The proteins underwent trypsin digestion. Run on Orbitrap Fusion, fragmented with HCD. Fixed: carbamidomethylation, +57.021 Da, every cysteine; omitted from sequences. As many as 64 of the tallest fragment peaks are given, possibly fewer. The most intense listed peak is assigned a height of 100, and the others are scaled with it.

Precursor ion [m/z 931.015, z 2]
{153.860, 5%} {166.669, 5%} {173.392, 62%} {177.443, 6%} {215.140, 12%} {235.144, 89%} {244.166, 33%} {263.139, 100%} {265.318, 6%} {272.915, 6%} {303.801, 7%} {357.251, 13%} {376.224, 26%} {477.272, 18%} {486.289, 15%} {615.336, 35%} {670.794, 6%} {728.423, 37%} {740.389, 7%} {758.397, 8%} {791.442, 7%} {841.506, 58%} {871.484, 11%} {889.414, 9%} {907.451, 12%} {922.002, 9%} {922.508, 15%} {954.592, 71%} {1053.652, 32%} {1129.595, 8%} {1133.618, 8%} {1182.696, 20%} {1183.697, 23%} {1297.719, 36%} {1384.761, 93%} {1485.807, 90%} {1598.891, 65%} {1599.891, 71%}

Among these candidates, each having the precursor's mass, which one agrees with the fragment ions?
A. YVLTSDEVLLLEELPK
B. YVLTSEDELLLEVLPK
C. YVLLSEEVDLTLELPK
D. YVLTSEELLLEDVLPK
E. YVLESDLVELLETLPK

Chosen: A (YVLTSDEVLLLEELPK).

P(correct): 99%
Fragment annotation: 244.17 is y2, 357.25 is y3, 486.29 is y4, 615.34 is y5, 728.42 is y6, 841.51 is y7, 954.59 is y8, 1053.65 is y9, 1182.70 is y10, 1297.72 is y11, 1384.76 is y12, 1485.81 is y13, 1598.89 is y14, 263.14 is b2, 376.22 is b3, 477.27 is b4, 907.45 is b8, 1133.62 is b10, 791.44 is y14-NH3++, 235.14 is a2, 922.00 is p-H2O++, 922.51 is p-NH3++, 215.14 is internal-LT, 1183.70 is y10 isotope, 1599.89 is y14 isotope